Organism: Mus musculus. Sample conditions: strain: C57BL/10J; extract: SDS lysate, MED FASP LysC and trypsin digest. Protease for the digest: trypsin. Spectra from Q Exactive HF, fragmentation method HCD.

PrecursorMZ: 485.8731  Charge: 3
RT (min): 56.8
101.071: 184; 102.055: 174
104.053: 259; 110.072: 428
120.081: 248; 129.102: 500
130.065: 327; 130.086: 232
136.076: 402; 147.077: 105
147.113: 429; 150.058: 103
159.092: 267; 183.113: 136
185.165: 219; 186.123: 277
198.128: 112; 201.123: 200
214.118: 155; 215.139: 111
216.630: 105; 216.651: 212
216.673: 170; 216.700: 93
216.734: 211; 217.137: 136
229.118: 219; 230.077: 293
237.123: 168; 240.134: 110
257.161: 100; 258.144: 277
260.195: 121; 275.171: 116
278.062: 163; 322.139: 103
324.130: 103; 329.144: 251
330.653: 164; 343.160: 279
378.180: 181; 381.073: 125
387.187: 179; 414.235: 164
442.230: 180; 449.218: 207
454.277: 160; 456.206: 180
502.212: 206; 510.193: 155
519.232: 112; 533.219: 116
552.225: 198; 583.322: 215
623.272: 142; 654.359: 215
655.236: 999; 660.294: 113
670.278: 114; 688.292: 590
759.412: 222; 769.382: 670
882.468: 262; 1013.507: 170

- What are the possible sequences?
  KEEDWICCACQK 99%

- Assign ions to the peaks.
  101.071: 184 imm. Q; 102.055: 174 imm. E
104.053: 259 none; 110.072: 428 none
120.081: 248 none; 129.102: 500 y1-H2O
130.065: 327 none; 130.086: 232 y1-NH3
136.076: 402 none; 147.077: 105 none
147.113: 429 y1; 150.058: 103 none
159.092: 267 imm. W; 183.113: 136 none
185.165: 219 none; 186.123: 277 none
198.128: 112 none; 201.123: 200 none
214.118: 155 none; 215.139: 111 none
216.630: 105 none; 216.651: 212 none
216.673: 170 none; 216.700: 93 none
216.734: 211 none; 217.137: 136 none
229.118: 219 none; 230.077: 293 none
237.123: 168 none; 240.134: 110 b2-H2O
257.161: 100 y2-H2O; 258.144: 277 b2
260.195: 121 none; 275.171: 116 y2
278.062: 163 CCA internal; 322.139: 103 none
324.130: 103 none; 329.144: 251 none
330.653: 164 none; 343.160: 279 none
378.180: 181 y3; 381.073: 125 CCAC internal
387.187: 179 b3; 414.235: 164 none
442.230: 180 none; 449.218: 207 y4
454.277: 160 none; 456.206: 180 none
502.212: 206 b4; 510.193: 155 none
519.232: 112 none; 533.219: 116 none
552.225: 198 y5; 583.322: 215 none
623.272: 142 none; 654.359: 215 none
655.236: 999 y6; 660.294: 113 a5
670.278: 114 b5-H2O; 688.292: 590 b5
759.412: 222 none; 769.382: 670 none
882.468: 262 none; 1013.507: 170 none

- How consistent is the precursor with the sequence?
  The computed m/z is 485.8737; the error is therefore -1.2 ppm.

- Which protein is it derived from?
  Myelin-associated oligodendrocyte basic protein (Mobp, Q9D2P8), residues 56 to 67.

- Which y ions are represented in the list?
  y1, y2, y3, y4, y5 and y6.

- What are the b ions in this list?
  b2, b3, b4 and b5.